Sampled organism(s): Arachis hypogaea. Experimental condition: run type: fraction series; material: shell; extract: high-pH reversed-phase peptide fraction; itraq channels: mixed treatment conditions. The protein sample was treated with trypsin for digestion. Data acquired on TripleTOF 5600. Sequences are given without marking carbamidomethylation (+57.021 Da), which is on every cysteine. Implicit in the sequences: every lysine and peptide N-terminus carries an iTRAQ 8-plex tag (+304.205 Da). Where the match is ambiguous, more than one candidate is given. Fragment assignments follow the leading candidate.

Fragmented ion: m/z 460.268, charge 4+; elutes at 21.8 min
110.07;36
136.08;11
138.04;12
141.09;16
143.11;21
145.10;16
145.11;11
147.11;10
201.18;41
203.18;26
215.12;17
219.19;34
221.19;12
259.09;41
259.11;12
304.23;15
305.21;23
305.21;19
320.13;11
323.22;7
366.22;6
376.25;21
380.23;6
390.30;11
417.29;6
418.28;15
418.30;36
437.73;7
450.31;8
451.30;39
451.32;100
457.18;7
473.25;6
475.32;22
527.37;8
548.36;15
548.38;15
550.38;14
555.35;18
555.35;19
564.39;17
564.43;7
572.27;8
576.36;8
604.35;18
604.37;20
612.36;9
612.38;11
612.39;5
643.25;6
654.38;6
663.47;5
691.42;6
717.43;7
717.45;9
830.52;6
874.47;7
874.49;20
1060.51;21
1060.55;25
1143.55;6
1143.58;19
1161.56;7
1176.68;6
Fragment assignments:
y1: 451.32
b1: 418.30
immonium H: 110.07
b7: 1060.55
b2: 555.35
b8-H2O: 1143.58
y2: 564.39
b3: 612.38
a1: 390.30
a2: 527.37
b5: 874.47
int HGFD: 457.18
b6 2+: 473.25
b4 2+: 380.23
Best match: IHGFDADTIIK (prob. 0.99)
Modifications: only the fixed ones | Explained intensity: 30% | Backbone bonds with an ion: 9 of 10